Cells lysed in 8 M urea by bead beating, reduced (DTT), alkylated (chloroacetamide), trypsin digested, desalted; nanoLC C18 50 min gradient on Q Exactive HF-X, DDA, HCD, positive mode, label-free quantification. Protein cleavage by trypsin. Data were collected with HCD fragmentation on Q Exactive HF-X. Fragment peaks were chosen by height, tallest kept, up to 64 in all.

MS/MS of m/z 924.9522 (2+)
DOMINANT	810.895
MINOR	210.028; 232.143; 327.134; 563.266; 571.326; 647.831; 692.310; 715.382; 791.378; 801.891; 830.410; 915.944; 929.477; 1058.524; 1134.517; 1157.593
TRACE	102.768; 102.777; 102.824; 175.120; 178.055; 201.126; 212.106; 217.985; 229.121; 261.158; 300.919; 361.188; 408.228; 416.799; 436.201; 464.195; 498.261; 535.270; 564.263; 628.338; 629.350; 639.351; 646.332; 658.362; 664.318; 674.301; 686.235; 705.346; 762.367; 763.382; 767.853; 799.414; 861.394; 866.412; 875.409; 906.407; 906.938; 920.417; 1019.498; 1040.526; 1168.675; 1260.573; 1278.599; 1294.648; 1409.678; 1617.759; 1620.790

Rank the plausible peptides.
  VEPNDHVEVDGSPIEGR (prob. 99%)

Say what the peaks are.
[(175.120, "y(1)"), (201.126, "a(2)"), (212.106, "internal PN"), (229.121, "b(2)"), (232.143, "y(2)"), (327.134, "internal PND"), (361.188, "y(3)"), (464.195, "internal PNDH"), (563.266, "internal PNDHV"), (571.326, "y(5)"), (647.831, "y(12)++"), (658.362, "y(6)"), (674.301, "b(6)-H2O"), (692.310, "b(6)"), (705.346, "y(13)++"), (715.382, "y(7)"), (762.367, "y(14)++"), (763.382, "a(7)"), (791.378, "b(7)"), (801.891, "y(15)-H2O++"), (810.895, "y(15)++"), (830.410, "y(8)"), (866.412, "y(16)-H2O++"), (875.409, "y(16)++"), (915.944, "parent-H2O++"), (920.417, "b(8)"), (929.477, "y(9)"), (1019.498, "b(9)"), (1058.524, "y(10)"), (1134.517, "b(10)"), (1157.593, "y(11)"), (1260.573, "b(12)-H2O"), (1294.648, "y(12)"), (1409.678, "y(13)"), (1617.759, "b(15)"), (1620.790, "y(15)")]